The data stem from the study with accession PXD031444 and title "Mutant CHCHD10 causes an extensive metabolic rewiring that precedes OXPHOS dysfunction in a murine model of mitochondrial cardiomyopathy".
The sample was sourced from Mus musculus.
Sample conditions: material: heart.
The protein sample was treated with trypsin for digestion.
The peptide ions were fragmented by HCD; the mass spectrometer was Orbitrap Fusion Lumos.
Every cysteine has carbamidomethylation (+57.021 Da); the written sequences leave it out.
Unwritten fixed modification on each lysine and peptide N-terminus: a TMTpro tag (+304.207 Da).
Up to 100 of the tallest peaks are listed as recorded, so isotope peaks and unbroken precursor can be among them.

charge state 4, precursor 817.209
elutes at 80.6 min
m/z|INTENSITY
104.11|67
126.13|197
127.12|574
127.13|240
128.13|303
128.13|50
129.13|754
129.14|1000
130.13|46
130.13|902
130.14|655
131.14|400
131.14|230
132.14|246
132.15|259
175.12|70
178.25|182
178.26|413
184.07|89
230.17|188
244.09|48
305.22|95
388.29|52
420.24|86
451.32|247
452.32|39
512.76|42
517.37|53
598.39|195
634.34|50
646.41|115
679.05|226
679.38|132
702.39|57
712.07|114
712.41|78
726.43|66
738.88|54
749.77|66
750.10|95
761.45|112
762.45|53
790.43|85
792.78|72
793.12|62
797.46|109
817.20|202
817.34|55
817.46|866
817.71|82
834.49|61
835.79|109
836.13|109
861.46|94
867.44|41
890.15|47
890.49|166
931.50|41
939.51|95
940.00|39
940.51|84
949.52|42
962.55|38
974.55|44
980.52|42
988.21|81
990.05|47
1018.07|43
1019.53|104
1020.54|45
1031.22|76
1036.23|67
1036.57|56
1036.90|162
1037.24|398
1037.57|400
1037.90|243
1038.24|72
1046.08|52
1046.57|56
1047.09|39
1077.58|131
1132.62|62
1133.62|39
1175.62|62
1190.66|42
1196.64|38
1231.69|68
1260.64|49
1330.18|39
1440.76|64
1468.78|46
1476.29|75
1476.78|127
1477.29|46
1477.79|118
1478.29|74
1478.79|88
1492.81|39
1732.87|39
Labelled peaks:
  451.32 y1 +K
  598.39 y2 +F
  761.45 y3 +Y
  890.49 y4 +E
  1019.53 y5 +E
  1132.62 y6 +I
  1231.69 y7 +V
  949.52 y16+++
  420.24 b1 +D
  1018.07 b10++
  679.05 b10+++
  712.07 b11+++ +V
  749.77 b12+++ +I
  792.78 b13+++ +E
  835.79 b14+++ +E
  890.15 b15+++ +Y
  817.20 precursor++++
  305.22 tag ion
  126.13 reporter ion
  127.12 reporter ion
  127.13 reporter ion
  128.13 reporter ion
  128.13 reporter ion
  129.13 reporter ion
  129.14 reporter ion
  130.13 reporter ion
  130.13 reporter ion
  130.14 reporter ion
  131.14 reporter ion
  131.14 reporter ion
  132.14 reporter ion
  132.15 reporter ion
  452.32 y1 13C
  679.38 b10+++ 13C
  712.41 b11+++ 13C
  750.10 b12+++ 13C
  762.45 y3 13C
  793.12 b13+++ 13C
  836.13 b14+++ 13C
  1020.54 y5 13C
  1133.62 y6 13C
Best candidate: DYGKESQAKDVIEEYFK
Est. probability: 99%
Elemental formula: C124[13C]28H237N25[15N]8O44; Intensity explained: 58%; Backbone bonds with an ion: 8 of 16; Source protein: Small ribosomal subunit protein eS12 (Rps12, P63323); Residues: 113-129; Organism: Mus musculus
Likely also present: VIESTQDLGNDLAGVM(ox)ALQR/3 at m/z 817.44, with y1 175.12, b2 517.37, y5 634.34, b3 646.41, y7 790.43, b5 834.49, y8 861.46, b6 962.55, y9 974.55, b7 1077.58, b8 1190.66, y12 1260.64